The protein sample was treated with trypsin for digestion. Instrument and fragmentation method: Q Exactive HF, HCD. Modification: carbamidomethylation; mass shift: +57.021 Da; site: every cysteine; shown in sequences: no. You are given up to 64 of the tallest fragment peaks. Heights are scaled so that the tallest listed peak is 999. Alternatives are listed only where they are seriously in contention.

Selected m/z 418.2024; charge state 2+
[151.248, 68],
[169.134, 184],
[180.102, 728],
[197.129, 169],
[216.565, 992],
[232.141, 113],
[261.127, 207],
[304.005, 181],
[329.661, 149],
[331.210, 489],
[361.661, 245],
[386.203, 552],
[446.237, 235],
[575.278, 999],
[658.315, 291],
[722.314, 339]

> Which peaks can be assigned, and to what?
232.141  y2 +GR
331.210  y3 +V
446.237  y4 +D
575.278  y5 +E
722.314  y6 +M[Oxidation]
361.661  y6^2
261.127  b2 +LM[Oxidation]
658.315  y6-64
329.661  y6-64^2
197.129  b2-64
386.203  precursor-64^2

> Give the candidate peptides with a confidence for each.
LM[Oxidation]EDVGR (very high)

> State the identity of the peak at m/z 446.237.
The identity of the m/z 446.237 peak is y4: the last 4 residues (DVGR), charge 1+.

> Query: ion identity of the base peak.
The peak at m/z 575.278 comes from y5, that is, the last 5 residues (EDVGR), charge 1+.